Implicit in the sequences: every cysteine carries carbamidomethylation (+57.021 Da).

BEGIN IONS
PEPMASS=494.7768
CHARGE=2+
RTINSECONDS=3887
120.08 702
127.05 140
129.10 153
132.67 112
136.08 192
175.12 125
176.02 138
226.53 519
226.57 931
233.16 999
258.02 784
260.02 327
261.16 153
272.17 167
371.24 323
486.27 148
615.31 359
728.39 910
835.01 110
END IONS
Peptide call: FILEDVPR
Certainty: secure, 99%
Mods: none
Bond coverage: 6 of 7
Specificity: one end was not made by the enzyme
Order not fixed by the main ion series: F1-I2
Matched peaks:
y1: 175.12
y2: 272.17
y3: 371.24
y4: 486.27
y5: 615.31
y6: 728.39
b2: 261.16
a2: 233.16
Imm-F: 120.08

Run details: Sample origin: Fervidobacterium changbaicum. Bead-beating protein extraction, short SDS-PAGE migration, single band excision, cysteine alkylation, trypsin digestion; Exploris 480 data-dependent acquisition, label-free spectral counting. Conditions of this sample: strain: CBS-1; genome: CP026721. Enzymatic digestion was performed using trypsin. Mass spectrometer used: Orbitrap Exploris 480.